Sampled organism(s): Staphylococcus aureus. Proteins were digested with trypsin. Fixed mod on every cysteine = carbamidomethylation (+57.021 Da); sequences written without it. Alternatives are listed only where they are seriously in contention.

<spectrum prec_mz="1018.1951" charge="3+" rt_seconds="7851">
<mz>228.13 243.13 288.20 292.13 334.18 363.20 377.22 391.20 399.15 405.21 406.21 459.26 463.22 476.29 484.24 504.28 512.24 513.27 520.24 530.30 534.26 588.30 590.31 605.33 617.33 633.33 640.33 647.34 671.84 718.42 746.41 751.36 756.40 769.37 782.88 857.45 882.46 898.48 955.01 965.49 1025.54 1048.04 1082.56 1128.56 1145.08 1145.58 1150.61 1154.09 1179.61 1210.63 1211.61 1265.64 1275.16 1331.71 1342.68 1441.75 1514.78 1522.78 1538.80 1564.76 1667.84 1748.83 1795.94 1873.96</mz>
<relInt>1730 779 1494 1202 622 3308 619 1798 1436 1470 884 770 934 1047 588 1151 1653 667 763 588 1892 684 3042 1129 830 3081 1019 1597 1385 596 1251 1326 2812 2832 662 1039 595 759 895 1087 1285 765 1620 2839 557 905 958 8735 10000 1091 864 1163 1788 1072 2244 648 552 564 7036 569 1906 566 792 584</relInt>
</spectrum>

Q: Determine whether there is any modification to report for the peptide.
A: No.

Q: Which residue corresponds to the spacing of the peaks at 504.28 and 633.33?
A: They sit 129.05 apart, and that matches glutamate (E) (residue mass 129.04).

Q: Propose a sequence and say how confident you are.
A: VAGYIEIPDADIKEPVYPGPATPEQLNR 99%

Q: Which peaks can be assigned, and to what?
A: 1179.61: y11; 1154.09: y21^2; 1538.80: y14; 363.20: a4; 633.33: b6; 590.31: y11^2; 756.40: y6; 1342.68: y12; 1667.84: y15; 391.20: b4; 1275.16: y23^2; 228.13: b3; 512.24: int PDADI; 1082.56: y10; 405.21: int AGYI; 399.15: int PDAD; 671.84: y12^2; 1025.54: y9; 746.41: b7; 292.13: int AGY; 504.28: b5; 605.33: a6; 1210.63: y22^2; 476.29: a5; 857.45: y7; 640.33: int PDADIK; 463.22: int GYIE; 1145.58: y21-17^2; 955.01: y17^2; 1795.94: y16; 243.13: int IE; 1048.04: y19^2; 898.48: y16^2; 513.27: y9^2; 1441.75: y13; 334.18: int GYI; 718.42: a7; 530.30: y4; 1873.96: b17; 1145.08: y21-18^2; 1514.78: b14
Further peaks fit a co-eluting peptide: AAEELEKDGYSVEVIDLR (2+), giving 288.20: y2; 1150.61: y10; 1265.64: y11; 1522.78: y13; 1748.83: b16